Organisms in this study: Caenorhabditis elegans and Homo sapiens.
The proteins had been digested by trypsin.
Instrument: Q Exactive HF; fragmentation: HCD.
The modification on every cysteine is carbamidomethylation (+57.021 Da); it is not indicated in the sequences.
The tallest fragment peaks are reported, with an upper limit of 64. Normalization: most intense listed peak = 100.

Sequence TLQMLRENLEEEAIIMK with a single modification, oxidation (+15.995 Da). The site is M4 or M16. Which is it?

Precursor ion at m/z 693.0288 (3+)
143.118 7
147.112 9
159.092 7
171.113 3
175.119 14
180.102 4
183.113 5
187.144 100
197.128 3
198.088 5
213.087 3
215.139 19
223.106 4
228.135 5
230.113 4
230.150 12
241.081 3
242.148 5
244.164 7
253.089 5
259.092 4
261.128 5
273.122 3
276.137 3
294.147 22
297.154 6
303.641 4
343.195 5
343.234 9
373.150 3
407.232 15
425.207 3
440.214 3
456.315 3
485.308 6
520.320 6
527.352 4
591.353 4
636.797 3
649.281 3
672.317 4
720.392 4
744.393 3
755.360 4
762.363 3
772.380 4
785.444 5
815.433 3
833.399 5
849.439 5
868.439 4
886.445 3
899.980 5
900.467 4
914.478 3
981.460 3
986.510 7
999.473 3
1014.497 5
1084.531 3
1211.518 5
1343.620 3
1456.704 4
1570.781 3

The site that agrees with y2 at 294.147, y3 at 407.232 and b8 at 986.510 is M16 and not M4. Answer: M16 (TLQMLRENLEEEAIIM(ox)K).

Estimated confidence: 99%
Peak identities: a2 at 187.144 | y2 at 294.147 | b2 at 215.139 | y3 at 407.232 | y2-CH4SO at 230.150 | y3-CH4SO at 343.234 | y1 at 147.112 | b8 at 986.510 | y4 at 520.320 | b3 at 343.195 | NL internal at 228.135 | y7 at 849.439 | y7-CH4SO at 785.444 | IM(ox) internal at 261.128 | LQ internal at 242.148 | y5 at 591.353 | y5-CH4SO at 527.352 | y6 at 720.392 | EE internal at 259.092 | y2-H2O at 276.137 | b2-H2O at 197.128 | EE-H2O internal at 241.081 | y8-CH4SO at 914.478 | y4-CH4SO at 456.315